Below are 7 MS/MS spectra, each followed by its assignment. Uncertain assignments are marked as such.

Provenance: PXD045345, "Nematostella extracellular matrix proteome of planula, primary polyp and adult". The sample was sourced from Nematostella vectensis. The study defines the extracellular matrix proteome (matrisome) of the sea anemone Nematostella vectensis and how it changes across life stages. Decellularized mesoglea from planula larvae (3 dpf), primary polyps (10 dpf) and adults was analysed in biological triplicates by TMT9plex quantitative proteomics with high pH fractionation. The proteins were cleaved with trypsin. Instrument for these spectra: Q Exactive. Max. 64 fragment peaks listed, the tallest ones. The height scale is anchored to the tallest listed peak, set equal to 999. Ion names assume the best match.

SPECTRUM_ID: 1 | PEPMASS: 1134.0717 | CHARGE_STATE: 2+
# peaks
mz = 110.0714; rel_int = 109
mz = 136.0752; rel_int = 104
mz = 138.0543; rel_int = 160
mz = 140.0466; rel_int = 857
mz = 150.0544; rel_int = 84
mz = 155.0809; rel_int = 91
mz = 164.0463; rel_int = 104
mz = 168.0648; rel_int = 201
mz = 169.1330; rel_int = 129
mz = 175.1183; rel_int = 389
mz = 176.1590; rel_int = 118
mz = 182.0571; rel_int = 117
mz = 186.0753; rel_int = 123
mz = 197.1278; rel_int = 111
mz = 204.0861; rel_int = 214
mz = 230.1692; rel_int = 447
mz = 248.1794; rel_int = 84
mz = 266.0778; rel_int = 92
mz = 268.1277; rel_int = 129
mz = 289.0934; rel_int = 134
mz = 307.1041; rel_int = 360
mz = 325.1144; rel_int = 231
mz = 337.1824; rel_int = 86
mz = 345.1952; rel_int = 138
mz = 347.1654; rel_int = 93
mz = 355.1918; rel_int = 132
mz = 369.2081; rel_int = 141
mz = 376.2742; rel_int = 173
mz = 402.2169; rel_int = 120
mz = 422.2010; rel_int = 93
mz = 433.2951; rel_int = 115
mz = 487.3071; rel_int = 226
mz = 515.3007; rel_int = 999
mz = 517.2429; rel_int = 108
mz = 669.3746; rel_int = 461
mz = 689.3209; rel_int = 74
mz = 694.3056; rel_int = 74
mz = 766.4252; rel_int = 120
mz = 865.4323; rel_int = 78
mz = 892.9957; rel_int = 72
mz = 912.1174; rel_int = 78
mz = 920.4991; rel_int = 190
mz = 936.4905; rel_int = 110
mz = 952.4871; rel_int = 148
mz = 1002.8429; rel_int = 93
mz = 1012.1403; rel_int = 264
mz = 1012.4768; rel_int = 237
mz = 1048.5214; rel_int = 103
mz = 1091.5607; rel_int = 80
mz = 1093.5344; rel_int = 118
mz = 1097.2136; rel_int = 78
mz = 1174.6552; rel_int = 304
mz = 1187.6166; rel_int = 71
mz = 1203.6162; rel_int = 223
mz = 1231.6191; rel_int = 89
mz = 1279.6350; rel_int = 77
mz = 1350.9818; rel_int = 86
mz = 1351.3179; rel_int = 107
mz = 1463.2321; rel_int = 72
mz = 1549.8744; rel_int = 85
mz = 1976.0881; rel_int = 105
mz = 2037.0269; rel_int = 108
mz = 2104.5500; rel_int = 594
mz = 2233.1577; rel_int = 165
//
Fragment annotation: none
Top hit: no confident match

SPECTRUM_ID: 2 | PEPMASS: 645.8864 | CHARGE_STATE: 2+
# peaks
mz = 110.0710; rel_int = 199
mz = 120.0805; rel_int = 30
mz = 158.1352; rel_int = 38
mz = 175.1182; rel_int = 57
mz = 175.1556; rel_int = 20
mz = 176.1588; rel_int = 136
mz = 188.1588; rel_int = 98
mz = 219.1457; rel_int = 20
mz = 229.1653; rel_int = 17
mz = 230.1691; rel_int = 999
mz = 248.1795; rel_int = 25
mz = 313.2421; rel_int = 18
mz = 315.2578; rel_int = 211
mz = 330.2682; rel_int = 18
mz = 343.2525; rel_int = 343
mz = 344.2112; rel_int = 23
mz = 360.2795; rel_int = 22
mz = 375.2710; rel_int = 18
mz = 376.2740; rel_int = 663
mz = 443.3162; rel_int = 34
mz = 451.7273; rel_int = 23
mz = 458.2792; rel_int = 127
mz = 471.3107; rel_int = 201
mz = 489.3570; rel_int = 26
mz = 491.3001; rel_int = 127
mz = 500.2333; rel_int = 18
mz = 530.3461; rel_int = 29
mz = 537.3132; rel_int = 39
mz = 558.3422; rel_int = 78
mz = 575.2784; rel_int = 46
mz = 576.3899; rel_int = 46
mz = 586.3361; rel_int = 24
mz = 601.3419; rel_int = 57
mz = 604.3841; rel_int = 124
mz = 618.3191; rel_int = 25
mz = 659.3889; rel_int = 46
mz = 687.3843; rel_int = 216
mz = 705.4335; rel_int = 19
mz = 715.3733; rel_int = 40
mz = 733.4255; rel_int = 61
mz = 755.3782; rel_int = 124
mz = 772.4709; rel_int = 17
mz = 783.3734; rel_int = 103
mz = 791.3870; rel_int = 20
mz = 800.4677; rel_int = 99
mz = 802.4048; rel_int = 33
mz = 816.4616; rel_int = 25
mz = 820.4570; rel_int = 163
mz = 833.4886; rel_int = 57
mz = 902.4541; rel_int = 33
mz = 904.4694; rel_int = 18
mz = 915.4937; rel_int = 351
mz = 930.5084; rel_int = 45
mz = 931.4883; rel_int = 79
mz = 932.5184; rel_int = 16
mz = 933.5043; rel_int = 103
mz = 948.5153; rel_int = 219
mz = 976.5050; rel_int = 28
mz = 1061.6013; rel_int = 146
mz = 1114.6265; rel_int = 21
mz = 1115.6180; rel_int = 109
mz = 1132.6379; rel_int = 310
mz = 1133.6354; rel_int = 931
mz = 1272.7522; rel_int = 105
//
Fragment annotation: 376.27 -> y1 +K(tmt); 491.30 -> y2 +D; 604.38 -> y3 +I; 733.43 -> y4 +E; 820.46 -> y5 +S; 948.52 -> y6 +Q; 343.25 -> b1 +(tmt)-L; 471.31 -> b2 +Q; 558.34 -> b3 +S; 687.38 -> b4 +E; 800.47 -> b5 +I; 915.49 -> b6 +D; 930.51 -> y6-H2O; 931.49 -> y6-NH3; 315.26 -> a1; 443.32 -> a2; 530.35 -> a3; 659.39 -> a4; 772.47 -> a5; 230.17 -> intact tag
Top hit: (tmt)-LQSEIDK(tmt) - good
Matched intensity: 55%
Protein match: Protein kibra (NEMVEDRAFT_v1g211927, A7SGH4)

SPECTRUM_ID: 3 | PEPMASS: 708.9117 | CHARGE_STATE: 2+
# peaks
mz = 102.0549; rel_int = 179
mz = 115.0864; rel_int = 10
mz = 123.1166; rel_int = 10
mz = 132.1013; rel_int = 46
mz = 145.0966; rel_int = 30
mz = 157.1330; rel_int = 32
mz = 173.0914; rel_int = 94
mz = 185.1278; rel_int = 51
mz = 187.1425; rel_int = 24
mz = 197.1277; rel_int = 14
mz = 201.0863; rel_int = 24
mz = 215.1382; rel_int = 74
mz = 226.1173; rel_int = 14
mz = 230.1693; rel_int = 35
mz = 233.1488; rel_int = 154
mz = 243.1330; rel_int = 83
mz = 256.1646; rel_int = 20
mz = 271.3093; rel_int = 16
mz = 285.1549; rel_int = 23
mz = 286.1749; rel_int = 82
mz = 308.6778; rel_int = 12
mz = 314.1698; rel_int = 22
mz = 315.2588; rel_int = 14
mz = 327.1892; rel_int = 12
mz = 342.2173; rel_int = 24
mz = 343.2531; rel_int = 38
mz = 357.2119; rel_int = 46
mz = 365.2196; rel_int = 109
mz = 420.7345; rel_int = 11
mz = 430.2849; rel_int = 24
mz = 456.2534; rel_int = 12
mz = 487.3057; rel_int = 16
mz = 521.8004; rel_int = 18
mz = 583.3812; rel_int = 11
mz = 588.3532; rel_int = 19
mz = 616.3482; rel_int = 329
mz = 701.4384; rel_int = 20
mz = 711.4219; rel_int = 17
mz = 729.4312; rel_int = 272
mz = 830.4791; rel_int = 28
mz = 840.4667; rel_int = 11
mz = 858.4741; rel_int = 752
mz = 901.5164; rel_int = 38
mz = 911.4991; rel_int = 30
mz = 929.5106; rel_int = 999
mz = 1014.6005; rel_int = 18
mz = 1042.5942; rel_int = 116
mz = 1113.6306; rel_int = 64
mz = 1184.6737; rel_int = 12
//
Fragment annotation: 132.10 -> y1 +L; 233.15 -> y2 +T; 343.25 -> b1 +(tmt)-L; 430.28 -> b2 +S; 487.31 -> b3 +G; 616.35 -> b4 +E; 729.43 -> b5 +I; 858.47 -> b6 +E; 929.51 -> b7 +A; 1042.59 -> b8 +I; 1113.63 -> b9 +A; 1184.67 -> b10 +A; 215.14 -> y2-H2O; 286.17 -> y3-H2O; 357.21 -> y4-H2O; 711.42 -> b5-H2O; 840.47 -> b6-H2O; 911.50 -> b7-H2O; 315.26 -> a1; 588.35 -> a4; 701.44 -> a5; 830.48 -> a6; 901.52 -> a7; 1014.60 -> a8; 145.10 -> internal AT-CO; 157.13 -> internal AI-CO; 173.09 -> internal AT; 185.13 -> internal AI; 201.09 -> internal EA; 243.13 -> internal EI; 256.16 -> internal AIA; 314.17 -> internal IEA; 102.05 -> imm(E); 230.17 -> intact tag
Top hit: (tmt)-LSGEIEAIAATL - firm
Matched intensity: 92%
Protein match: Dolichyl-diphosphooligosaccharide--protein glycosyltransferase subunit 1 (NEMVEDRAFT_v1g241029, A7RVR9)

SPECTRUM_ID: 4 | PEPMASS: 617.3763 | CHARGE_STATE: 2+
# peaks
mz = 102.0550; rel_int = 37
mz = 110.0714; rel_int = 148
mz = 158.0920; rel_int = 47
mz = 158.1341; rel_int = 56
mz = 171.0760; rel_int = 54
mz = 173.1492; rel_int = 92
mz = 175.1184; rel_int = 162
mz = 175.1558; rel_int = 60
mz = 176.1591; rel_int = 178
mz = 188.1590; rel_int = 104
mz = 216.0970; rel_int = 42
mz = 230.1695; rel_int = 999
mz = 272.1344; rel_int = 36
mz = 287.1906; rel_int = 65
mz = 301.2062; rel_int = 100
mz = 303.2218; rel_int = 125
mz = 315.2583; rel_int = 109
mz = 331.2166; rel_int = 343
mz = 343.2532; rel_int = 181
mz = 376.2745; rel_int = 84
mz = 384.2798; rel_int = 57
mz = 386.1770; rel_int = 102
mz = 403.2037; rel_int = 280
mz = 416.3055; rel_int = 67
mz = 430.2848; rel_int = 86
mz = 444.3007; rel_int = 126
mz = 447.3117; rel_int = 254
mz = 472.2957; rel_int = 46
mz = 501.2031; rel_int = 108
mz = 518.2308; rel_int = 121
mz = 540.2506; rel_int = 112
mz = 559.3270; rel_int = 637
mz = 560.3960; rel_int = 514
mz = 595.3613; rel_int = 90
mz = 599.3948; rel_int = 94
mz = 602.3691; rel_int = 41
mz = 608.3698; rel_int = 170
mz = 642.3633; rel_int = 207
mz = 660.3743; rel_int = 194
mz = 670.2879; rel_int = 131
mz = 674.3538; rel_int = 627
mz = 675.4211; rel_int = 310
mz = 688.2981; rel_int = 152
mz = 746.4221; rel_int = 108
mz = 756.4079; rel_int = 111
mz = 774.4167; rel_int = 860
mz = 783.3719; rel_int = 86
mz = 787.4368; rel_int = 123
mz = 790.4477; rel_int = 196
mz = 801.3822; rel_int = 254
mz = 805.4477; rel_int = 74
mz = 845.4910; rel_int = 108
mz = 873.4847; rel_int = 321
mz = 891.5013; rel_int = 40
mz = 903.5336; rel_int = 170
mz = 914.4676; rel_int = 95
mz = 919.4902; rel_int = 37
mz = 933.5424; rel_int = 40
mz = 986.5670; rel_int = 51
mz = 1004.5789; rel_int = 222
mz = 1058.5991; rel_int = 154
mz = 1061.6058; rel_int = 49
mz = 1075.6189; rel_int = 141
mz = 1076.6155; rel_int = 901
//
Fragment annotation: 376.27 -> y1 +K(tmt); 447.31 -> y2 +A; 560.40 -> y3 +L; 675.42 -> y4 +D; 891.50 -> y6 +ES; 343.25 -> b1 +(tmt)-I; 472.30 -> b2 +E; 559.33 -> b3 +S; 674.35 -> b4 +D; 787.44 -> b5 +L; 430.28 -> y2-NH3; 873.48 -> y6-H2O; 315.26 -> a1; 444.30 -> a2; 608.37 -> prec-H2O++; 102.06 -> imm(E); 230.17 -> intact tag
Top hit: (tmt)-IESDLAK(tmt) - fair / (tmt)-LTDDAIK(tmt) - speculative

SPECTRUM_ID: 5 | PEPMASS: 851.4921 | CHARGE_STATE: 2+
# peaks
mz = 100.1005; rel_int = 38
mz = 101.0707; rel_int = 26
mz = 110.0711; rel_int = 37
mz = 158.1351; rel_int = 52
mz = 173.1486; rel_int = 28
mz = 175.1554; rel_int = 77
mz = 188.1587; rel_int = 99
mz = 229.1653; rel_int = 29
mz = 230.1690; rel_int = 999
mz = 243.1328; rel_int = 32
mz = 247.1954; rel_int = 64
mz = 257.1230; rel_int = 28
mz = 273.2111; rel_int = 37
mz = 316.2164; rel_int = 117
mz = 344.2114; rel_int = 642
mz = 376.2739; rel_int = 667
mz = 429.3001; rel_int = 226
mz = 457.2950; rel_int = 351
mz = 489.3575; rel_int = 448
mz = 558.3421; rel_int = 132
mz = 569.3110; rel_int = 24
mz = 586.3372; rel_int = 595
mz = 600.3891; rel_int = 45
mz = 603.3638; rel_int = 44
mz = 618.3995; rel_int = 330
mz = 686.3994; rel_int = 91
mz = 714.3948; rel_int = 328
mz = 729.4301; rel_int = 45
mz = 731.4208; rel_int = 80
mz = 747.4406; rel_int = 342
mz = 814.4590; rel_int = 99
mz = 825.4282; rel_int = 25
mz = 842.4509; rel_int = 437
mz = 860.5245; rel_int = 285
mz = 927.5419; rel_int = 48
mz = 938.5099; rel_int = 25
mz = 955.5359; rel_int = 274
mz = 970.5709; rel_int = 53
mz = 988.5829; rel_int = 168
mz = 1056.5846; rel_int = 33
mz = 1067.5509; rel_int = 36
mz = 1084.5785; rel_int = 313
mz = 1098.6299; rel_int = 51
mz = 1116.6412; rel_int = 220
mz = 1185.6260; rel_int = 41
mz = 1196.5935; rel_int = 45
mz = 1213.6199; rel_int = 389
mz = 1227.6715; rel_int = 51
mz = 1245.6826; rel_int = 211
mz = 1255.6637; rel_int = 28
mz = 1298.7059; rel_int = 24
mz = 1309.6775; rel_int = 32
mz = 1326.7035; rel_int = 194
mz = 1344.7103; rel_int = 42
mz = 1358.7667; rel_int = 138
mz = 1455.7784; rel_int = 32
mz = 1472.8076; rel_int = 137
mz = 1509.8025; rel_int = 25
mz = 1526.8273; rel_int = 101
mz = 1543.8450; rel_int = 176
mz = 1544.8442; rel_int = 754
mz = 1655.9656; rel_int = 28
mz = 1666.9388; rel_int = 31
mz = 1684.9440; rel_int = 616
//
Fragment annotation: 376.27 -> y1 +K(tmt); 489.36 -> y2 +L; 618.40 -> y3 +E; 747.44 -> y4 +E; 1245.68 -> y8; 1358.77 -> y9 +L; 344.21 -> b1 +(tmt)-N; 457.30 -> b2 +L; 955.54 -> b6; 1084.58 -> b7 +E; 1213.62 -> b8 +E; 1326.70 -> b9 +L; 600.39 -> y3-H2O; 729.43 -> y4-H2O; 1227.67 -> y8-H2O; 938.51 -> b6-NH3; 1067.55 -> b7-NH3; 1196.59 -> b8-NH3; 1309.68 -> b9-NH3; 316.22 -> a1; 429.30 -> a2; 927.54 -> a6; 1056.58 -> a7; 1185.63 -> a8; 1298.71 -> a9; 243.13 -> internal EL; 101.07 -> imm(Q); 230.17 -> intact tag
Top hit: (tmt)-NLLQEQEELK(tmt) - good
Matched intensity: 55%
Protein match: VWFA domain-containing protein (NEMVEDRAFT_v1g200262, A7RPQ5)

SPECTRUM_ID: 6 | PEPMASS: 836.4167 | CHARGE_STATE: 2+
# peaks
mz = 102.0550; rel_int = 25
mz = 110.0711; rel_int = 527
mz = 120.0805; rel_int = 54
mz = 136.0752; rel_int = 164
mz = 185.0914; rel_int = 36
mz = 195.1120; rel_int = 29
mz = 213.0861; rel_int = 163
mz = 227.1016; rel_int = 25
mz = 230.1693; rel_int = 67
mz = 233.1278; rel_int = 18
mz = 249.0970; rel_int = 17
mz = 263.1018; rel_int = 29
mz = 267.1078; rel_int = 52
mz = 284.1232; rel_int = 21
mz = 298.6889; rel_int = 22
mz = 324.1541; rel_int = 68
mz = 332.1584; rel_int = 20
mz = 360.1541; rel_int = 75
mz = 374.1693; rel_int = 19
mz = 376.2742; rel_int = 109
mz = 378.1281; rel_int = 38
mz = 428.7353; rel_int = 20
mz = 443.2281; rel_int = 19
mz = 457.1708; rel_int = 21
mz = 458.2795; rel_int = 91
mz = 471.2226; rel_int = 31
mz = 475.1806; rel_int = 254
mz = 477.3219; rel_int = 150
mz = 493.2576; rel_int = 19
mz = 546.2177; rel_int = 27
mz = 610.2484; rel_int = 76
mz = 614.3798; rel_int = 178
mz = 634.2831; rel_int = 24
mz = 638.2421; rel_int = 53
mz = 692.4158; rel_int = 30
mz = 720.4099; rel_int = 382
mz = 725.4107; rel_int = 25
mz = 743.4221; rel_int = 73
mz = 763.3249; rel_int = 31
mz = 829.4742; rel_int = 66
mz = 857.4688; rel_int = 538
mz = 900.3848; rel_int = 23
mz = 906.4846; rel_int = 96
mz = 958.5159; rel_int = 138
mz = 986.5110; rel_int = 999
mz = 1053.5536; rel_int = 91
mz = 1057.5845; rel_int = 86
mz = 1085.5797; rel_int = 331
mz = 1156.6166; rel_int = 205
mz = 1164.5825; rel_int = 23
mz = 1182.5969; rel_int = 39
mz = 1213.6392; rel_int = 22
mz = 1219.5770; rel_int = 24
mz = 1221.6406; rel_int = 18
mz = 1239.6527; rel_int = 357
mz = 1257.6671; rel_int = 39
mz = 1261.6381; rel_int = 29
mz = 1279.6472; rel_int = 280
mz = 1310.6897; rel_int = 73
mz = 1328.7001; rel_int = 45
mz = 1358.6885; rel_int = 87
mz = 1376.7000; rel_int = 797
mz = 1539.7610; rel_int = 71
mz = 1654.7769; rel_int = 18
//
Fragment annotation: none
Top hit: unknown

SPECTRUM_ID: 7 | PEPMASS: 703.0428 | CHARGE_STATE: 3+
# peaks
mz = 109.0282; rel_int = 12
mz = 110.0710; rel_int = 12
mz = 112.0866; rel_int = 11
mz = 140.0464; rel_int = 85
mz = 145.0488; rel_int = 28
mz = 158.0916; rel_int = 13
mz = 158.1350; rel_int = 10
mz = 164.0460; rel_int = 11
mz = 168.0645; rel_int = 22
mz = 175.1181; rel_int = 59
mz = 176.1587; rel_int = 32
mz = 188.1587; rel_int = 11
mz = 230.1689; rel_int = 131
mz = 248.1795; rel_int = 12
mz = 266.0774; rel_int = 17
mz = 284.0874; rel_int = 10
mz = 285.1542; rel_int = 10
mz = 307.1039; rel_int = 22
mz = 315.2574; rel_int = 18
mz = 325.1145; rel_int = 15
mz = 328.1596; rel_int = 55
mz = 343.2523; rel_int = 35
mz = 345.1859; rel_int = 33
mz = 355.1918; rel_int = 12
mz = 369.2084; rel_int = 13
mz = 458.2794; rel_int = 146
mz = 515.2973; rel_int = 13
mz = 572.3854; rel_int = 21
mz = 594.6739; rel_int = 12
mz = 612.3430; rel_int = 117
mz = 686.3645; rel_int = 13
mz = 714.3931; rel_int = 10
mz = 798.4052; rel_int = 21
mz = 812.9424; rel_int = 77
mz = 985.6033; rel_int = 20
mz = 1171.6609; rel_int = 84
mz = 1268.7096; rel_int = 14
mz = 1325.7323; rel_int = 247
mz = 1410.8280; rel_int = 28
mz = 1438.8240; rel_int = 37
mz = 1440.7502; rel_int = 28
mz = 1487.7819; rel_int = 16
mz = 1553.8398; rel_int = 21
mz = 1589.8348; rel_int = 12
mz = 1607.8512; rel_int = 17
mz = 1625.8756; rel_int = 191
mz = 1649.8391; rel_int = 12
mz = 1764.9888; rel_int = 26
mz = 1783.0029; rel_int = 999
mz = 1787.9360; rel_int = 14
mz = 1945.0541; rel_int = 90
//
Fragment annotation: none
Top hit: no reliable match